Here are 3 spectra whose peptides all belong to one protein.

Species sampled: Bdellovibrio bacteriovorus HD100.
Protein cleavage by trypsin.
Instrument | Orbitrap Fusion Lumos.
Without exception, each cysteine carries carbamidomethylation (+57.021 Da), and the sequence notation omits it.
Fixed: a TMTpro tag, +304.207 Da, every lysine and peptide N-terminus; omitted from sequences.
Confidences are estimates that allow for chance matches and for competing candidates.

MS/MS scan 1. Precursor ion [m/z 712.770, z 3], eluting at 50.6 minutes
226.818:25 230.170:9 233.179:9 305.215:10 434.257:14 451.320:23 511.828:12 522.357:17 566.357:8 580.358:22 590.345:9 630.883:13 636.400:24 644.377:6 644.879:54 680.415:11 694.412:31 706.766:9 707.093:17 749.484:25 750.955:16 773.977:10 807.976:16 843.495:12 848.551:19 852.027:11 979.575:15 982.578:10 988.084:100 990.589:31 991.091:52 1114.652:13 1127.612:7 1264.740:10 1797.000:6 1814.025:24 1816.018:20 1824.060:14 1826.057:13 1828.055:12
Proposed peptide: EGVKHEVLNAK
Match confidence: 99%
Identified fragments:
| m/z | ion |
|---|---|
| 451.320 | y_1 |
| 522.357 | y_2 |
| 636.400 | y_3 |
| 749.484 | y_4 |
| 848.551 | y_5 |
| 1114.652 | y_7 |
| 773.977 | y_8(2+) |
| 852.027 | y_10(2+) |
| 434.257 | b_1 |
| 590.345 | b_3 |
| 511.828 | b_4(2+) |
| 580.358 | b_5(2+) |
| 644.879 | b_6(2+) |
| 694.412 | b_7(2+) |
| 750.955 | b_8(2+) |
| 807.976 | b_9(2+) |
| 843.495 | b_10(2+) |
| 706.766 | parent-H2O(3+) |
| 707.093 | parent-NH3(3+) |
| 305.215 | whole tag |

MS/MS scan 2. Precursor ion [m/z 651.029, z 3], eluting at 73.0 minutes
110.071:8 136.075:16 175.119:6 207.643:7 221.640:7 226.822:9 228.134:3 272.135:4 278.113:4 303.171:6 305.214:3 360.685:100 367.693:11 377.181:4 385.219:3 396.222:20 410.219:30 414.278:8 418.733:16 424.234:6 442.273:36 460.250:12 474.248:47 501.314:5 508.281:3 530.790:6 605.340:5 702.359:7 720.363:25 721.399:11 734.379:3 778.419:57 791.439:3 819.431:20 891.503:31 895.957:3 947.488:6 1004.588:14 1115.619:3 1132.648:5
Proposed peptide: HYDVQLIGGYVLNR
Match confidence: 99%
Identified fragments:
| m/z | ion |
|---|---|
| 175.119 | y_1 |
| 501.314 | y_4 |
| 721.399 | y_6 |
| 778.419 | y_7 |
| 891.503 | y_8 |
| 1004.588 | y_9 |
| 1132.648 | y_10 |
| 442.273 | b_1 |
| 221.640 | b_1(2+) |
| 605.340 | b_2 |
| 303.171 | b_2(2+) |
| 720.363 | b_3 |
| 360.685 | b_3(2+) |
| 819.431 | b_4 |
| 410.219 | b_4(2+) |
| 947.488 | b_5 |
| 474.248 | b_5(2+) |
| 530.790 | b_6(2+) |
| 272.135 | y_2-NH3 |
| 385.219 | y_3-NH3 |
| 1115.619 | y_10-NH3 |
| 702.359 | b_3-H2O |
| 414.278 | a_1 |
| 791.439 | a_4 |
| 228.134 | int VQ |
| 278.113 | int GGY |
| 377.181 | int GGYV |
| 110.071 | imm(H) |
| 136.075 | imm(Y) |
| 305.214 | whole tag |

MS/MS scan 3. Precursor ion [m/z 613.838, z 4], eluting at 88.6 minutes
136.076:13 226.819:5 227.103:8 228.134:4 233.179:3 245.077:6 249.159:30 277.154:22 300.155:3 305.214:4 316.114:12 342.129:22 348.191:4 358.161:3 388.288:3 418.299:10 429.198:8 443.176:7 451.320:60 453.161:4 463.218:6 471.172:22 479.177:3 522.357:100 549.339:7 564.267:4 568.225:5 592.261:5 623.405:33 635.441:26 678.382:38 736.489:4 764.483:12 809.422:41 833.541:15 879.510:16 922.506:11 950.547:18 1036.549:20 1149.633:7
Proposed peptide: IMEMLNIPEDEPITAK
Match confidence: 99%
Identified fragments:
| m/z | ion |
|---|---|
| 451.320 | y_1 |
| 522.357 | y_2 |
| 623.405 | y_3 |
| 736.489 | y_4 |
| 833.541 | y_5 |
| 418.299 | b_1 |
| 549.339 | b_2 |
| 678.382 | b_3 |
| 809.422 | b_4 |
| 922.506 | b_5 |
| 1036.549 | b_6 |
| 1149.633 | b_7 |
| 227.103 | int PE |
| 228.134 | int LN |
| 245.077 | int ED |
| 342.129 | int PED |
| 471.172 | int PEDE |
| 568.225 | int PEDEP |
| 305.214 | whole tag |

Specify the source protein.
Protein translocase subunit SecA (secA, Q6MR29).

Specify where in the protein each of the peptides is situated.
HYDVQLIGGYVLNR (83-96), EGVKHEVLNAK (454-464), IMEMLNIPEDEPITAK (593-608).

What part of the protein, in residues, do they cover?
5% of the sequence (41 out of 889 residues).